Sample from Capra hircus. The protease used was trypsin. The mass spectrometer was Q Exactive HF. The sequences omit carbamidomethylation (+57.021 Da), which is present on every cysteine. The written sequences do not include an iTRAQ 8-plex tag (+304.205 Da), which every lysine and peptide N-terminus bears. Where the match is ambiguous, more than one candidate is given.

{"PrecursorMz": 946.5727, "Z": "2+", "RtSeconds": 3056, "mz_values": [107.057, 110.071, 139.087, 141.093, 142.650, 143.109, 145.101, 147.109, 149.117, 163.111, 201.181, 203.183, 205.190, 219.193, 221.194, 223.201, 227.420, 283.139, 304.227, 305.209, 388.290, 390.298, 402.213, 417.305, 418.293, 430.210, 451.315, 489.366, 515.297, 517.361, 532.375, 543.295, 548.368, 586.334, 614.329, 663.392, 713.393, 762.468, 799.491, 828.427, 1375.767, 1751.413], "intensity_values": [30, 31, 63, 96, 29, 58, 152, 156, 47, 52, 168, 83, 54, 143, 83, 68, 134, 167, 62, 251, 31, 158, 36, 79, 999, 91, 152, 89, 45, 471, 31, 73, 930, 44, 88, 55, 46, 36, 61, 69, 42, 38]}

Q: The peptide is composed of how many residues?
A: 12 residues long.

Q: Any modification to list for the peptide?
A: None to report.

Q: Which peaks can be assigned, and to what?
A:
y1 451.315
y2 548.368
y3 663.392
y10 1375.767
b1 418.293
b2 517.361
b5 799.491
a1 390.298
a2 489.366
internal-PGQ 283.139
intact tag 305.209

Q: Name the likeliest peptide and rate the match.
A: IVPGQFLAVDPK (confidence 99%)